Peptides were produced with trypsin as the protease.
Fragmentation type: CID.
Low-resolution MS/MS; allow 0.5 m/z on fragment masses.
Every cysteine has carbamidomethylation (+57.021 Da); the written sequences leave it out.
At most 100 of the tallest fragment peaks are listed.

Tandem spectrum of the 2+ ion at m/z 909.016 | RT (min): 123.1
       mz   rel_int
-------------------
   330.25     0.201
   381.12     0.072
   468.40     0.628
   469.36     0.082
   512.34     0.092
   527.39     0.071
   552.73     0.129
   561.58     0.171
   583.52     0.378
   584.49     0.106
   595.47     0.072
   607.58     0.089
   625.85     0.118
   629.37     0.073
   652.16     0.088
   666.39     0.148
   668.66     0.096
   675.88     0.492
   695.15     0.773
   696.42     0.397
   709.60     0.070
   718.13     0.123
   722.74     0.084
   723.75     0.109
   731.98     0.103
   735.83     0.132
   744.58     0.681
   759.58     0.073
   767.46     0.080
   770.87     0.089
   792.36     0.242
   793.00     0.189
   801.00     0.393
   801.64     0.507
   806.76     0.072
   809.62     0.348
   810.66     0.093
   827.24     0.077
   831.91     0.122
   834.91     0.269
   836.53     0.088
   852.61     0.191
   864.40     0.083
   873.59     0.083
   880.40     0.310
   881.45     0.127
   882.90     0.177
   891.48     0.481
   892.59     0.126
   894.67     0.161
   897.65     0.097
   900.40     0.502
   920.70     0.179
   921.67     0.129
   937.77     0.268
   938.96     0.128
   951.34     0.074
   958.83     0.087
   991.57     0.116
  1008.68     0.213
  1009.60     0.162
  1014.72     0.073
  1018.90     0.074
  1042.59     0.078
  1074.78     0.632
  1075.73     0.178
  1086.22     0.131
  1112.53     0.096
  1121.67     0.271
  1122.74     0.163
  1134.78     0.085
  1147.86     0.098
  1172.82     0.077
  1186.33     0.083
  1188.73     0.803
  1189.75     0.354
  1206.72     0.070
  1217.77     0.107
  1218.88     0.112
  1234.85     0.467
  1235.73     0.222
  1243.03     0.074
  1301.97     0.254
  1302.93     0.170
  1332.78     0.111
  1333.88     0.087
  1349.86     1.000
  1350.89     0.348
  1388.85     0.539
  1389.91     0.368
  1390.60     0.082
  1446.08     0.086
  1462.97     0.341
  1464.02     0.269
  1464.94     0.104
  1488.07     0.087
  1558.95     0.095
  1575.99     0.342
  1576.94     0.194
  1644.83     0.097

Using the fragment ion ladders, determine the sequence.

The precursor has m/z 909.016 and charge 2+, which gives a neutral mass of 1816.017 Da.

The y series goes from the C-terminus, and its starting value is water plus a proton (19.018):
y 468.40: +449.38 = an open gap
y 583.52: +115.12 = D
y 696.42: +112.90 = L/I
y 809.62: +113.20 = L/I
y 937.77: +128.15 = K/Q
y 1074.78: +137.01 = H
y 1188.73: +113.95 = N
y 1301.97: +113.24 = L/I
y 1388.85: +86.88 = S
y 1488.07: +99.22 = V
From the end of the y ladder to the whole peptide (MH+): 328.95 = an open gap

Stepping through the b ions from the N-terminus, beginning from a proton (1.007):
b 330.25: +329.24 = an open gap
b 629.37: +299.12 = perhaps L/I + W (order unknown)
b 880.40: +251.03 = perhaps H + N (order unknown)
b 1008.68: +128.28 = K/Q
b 1121.67: +112.99 = L/I
b 1234.85: +113.18 = L/I
b 1349.86: +115.01 = D
b 1462.97: +113.11 = L/I
b 1575.99: +113.02 = L/I
The whole peptide (MH+ - H2O) lies 223.02 above the last b ion, matching an open gap

That gives <gap 329.24>VSLNH(K/Q)LLDLL<gap 223.02>; these steps do not settle the rest. Any L could be I.

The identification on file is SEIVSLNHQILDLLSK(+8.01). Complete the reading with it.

The gap of 329.24 is SEI, calculated 329.159.
The gap of 223.02 is SK(+8.01), calculated 223.141.
Its calculated mass is 1816.019 Da, and the precursor gives 1816.017.

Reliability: 99%
Fragment assignments:
330.25: b3
468.40: y4
469.36: y4 13C
561.58: b10++
583.52: y5
584.49: y5 13C
629.37: b6
695.15: y12++
696.42: y6
744.58: y13++
801.00: y14++
809.62: y7
810.66: y7 13C
880.40: b8
881.45: b8 13C
900.40: prec-H2O++
920.70: y8-NH3
921.67: y8-NH3 13C
937.77: y8
938.96: y8 13C
991.57: b9-NH3
1008.68: b9
1009.60: b9 13C
1074.78: y9
1075.73: y9 13C
1121.67: b10
1122.74: b10 13C
1188.73: y10
1189.75: y10 13C
1206.72: a11
1217.77: b11-NH3
1234.85: b11
1235.73: b11 13C
1301.97: y11
1302.93: y11 13C
1332.78: b12-NH3
1333.88: b12-NH3 13C
1349.86: b12
1350.89: b12 13C
1388.85: y12
1389.91: y12 13C
1462.97: b13
1464.02: b13 13C
1488.07: y13
1558.95: b14-NH3
1575.99: b14
1576.94: b14 13C